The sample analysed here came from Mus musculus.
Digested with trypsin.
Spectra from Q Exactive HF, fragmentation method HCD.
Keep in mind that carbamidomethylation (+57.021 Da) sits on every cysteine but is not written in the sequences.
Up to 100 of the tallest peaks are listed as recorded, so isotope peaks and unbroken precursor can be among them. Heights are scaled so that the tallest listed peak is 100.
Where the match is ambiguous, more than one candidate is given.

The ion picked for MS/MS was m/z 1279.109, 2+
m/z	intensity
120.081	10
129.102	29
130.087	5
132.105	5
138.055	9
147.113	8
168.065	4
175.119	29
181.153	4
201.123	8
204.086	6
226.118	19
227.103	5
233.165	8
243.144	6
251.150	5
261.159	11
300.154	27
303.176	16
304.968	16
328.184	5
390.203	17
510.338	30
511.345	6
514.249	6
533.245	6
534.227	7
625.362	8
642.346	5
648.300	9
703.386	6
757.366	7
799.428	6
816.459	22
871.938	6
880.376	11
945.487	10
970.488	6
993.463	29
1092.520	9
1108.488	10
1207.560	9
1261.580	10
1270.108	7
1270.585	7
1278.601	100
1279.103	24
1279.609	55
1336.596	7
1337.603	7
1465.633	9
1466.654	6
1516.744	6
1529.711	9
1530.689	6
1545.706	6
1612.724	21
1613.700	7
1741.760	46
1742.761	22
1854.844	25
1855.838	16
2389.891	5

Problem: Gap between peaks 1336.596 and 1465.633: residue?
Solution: That is a gap of 129.037, so it matches glutamate (E) (residue mass 129.043).

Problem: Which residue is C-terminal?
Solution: Arginine, i.e. R.

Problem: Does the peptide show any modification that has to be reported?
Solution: Negative.

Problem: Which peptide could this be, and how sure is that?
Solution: FLEANKIEFEEVDITMSEEQR
Confidence in the match: 99%

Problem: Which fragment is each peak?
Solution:
120.08: immonium F
175.12: y1+
233.17: a2+
243.14: int(NK)
261.16: b2+
303.18: y2+
328.18: int(VDI)
390.20: b3+
648.30: y5+
703.39: b6+
799.43: b7-NH3+
816.46: b7+
880.38: y7+
945.49: b8+
993.46: y8+
1108.49: y9+
1207.56: y10+
1270.11: prec-H2O++
1270.59: prec-NH3++
1279.10: prec++
1279.61: prec++ isotope
1336.60: y11+
1337.60: y11+ isotope
1465.63: y12+
1612.72: y13+
1741.76: y14+
1742.76: y14+ isotope
1854.84: y15+
1855.84: y15+ isotope